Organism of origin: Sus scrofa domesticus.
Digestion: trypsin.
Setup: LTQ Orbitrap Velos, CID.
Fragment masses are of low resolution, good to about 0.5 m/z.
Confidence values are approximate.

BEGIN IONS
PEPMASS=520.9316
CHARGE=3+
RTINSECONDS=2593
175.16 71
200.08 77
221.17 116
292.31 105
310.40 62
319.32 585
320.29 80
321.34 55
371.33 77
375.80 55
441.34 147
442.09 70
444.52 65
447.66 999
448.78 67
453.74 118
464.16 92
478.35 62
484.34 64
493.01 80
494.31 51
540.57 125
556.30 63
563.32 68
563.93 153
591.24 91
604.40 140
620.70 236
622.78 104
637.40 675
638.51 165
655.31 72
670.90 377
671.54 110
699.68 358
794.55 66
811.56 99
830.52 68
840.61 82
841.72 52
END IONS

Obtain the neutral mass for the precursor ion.
1559.773 Da, i.e. (m/z − 1.00728) × 3.

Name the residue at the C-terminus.
Arginine, R.

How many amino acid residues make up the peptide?
The peptide is 14 residues long.

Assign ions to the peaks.
175.16 (y1), 221.17 (b2), 319.32 (y5²⁺), 375.80 (y6²⁺), 441.34 (y3), 447.66 (y12³⁺), 453.74 (y8²⁺ or b9-H2O²⁺), 540.57 (y4 or y10²⁺), 622.78 (y11²⁺), 637.40 (y5), 638.51 (y5 13C), 655.31 (b6), 670.90 (y12²⁺), 699.68 (y13²⁺), 811.56 (b8)

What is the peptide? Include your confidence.
#1 YGPYSSVGLPVEHR | 99%

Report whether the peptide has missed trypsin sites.
No, none.